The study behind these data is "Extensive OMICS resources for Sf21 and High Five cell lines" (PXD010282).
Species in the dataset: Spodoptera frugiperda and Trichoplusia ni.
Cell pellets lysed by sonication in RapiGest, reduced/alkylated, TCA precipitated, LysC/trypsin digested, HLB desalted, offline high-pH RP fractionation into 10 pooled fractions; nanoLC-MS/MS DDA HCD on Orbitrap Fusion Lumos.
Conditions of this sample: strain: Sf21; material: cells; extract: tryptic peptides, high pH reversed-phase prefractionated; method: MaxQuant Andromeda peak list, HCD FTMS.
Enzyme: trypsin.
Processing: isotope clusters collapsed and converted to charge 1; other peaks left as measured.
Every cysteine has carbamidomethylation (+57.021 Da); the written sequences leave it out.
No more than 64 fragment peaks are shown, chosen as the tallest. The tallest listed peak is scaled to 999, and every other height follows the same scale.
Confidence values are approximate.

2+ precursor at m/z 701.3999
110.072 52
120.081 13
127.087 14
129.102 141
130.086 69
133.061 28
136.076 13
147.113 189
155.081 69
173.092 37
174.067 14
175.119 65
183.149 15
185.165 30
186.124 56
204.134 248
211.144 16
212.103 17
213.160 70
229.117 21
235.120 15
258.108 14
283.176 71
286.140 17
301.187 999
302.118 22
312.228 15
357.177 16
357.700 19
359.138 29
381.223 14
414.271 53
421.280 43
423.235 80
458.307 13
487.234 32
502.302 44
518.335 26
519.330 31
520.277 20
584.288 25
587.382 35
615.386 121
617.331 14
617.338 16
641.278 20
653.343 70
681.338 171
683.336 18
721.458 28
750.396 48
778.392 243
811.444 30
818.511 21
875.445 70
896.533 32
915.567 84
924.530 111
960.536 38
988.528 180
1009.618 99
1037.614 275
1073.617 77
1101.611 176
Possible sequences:
#1 KGPGM[Oxidation]PPPPIIPGK	very strong
Modified residues: oxidation on M5; Molecular formula: C65H108N16O16S; Theoretical neutral mass: 1400.7850 Da; Mass error: +0.2 ppm; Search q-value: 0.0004; Order not fixed by the main ion series: K1-G2, G4-M5
Peak assignments: 301.187 [y3], 1037.614 [b11-CH4SO], 204.134 [y2], 778.392 [b8], 147.113 [y1], 988.528 [b10], 1101.611 [b11], 681.338 [b7], 129.102 [y1-H2O], 615.386 [internal PPPPII], 924.530 [b10-CH4SO], 915.567 [y9], 423.235 [b5-CH4SO], 1073.617 [a11], 283.176 [b3], 875.445 [b9], 653.343 [a7], 155.081 [internal GP], 130.086 [y1-NH3], 186.124 [b2], 414.271 [y4], 750.396 [a8], 502.302 [internal PPPPI], 421.280 [internal PPII], 960.536 [a10], 487.234 [b5], 811.444 [b9-CH4SO], 359.138 [internal GPGM[Oxidation]], 721.458 [y7], 518.335 [internal PPPII], 584.288 [b6], 302.118 [internal PGM[Oxidation]], 818.511 [y8], 212.103 [internal GPG], 617.338 [b7-CH4SO], 211.144 [internal PI], 183.149 [internal PI-CO], 127.087 [internal GP-CO]